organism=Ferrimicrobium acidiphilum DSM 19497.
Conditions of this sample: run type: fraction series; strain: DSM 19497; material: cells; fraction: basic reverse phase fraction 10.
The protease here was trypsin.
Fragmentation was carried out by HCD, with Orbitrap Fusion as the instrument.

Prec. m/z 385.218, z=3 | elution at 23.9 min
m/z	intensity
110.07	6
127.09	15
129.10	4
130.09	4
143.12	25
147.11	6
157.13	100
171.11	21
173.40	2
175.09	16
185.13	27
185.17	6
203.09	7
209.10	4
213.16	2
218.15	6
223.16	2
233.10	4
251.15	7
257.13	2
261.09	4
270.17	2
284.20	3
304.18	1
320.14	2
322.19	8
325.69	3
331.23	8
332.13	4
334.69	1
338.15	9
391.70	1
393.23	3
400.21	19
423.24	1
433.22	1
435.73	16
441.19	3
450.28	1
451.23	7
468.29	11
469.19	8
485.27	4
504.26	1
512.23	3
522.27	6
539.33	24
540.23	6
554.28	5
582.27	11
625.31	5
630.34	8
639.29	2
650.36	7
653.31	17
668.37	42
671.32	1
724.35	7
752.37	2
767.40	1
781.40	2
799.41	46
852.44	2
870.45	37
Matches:
1) AIVAMEAHLAK 0.99
Chemical formula: C51H88N14O14S
Calculated monoisotopic mass: 1152.6325 Da
Explained intensity: 84%
Backbone bonds with an ion: 9 of 10
Protein: Foldase protein PrsA (prsA, A0A0D8FUV8)
Position in protein: 139-149
Organism: Ferrimicrobium acidiphilum
Residues the ladder does not order: A1-I2
Explained peaks: 110.07 H immonium | 129.10 y1-H2O+ | 130.09 y1-NH3+ | 143.12 internal-VA-CO | 147.11 y1+ | 157.13 a2+ | 171.11 internal-VA | 175.09 internal-AM-CO | 185.13 b2+ | 185.17 internal-IV-CO | 203.09 internal-AM | 209.10 internal-AH | 213.16 internal-IV | 218.15 y2+ | 223.16 internal-HL-CO | 233.10 internal-ME-CO | 251.15 internal-HL | 261.09 internal-ME | 270.17 y5++ | 284.20 b3+ | 320.14 internal-EAH-H2O | 322.19 internal-AHL | 325.69 y6-H2O++ | 331.23 y3+ | 332.13 internal-AME | 334.69 y6++ | 338.15 internal-EAH | 391.70 y7-NH3++ | 393.23 internal-AHLA | 400.21 y7++ | 435.73 y8++ | 450.28 y4-H2O+ | 451.23 internal-EAHL | 468.29 y4+ | 469.19 internal-MEAH | 485.27 y9++ | 539.33 y5+ | 650.36 y6-H2O+ | 668.37 y6+ | 781.40 y7-H2O+ | 799.41 y7+ | 852.44 y8-H2O+ | 870.45 y8+